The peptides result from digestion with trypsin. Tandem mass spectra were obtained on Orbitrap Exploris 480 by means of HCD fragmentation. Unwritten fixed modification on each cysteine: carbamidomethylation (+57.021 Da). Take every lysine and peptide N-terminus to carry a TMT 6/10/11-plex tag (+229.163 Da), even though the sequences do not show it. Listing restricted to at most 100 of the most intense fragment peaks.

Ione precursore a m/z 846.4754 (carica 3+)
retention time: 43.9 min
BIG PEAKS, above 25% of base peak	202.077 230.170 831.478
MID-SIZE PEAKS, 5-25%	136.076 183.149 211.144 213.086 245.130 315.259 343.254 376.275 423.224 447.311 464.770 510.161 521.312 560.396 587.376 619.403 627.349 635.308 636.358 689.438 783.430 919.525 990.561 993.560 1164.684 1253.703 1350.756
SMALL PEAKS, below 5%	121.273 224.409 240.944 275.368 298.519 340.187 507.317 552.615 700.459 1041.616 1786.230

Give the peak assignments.
376.275 y1, 447.311 y2, 560.396 y3, 689.438 y4, 919.525 y6, 990.561 y7, 619.403 b3, 831.478 b5, 1041.616 b7, 1253.703 b9-H2O, 340.187 internal PIE, 423.224 internal LPDP, 136.076 imm. Y, 230.170 whole tag

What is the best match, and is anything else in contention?
1. YLLPDPIETLYATEELAK (confidence 98%)

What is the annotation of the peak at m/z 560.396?
The ion at m/z 560.396 is y3, corresponding to the last 3 residues (LAK), charge 1+.

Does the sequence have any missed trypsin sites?
No site was missed.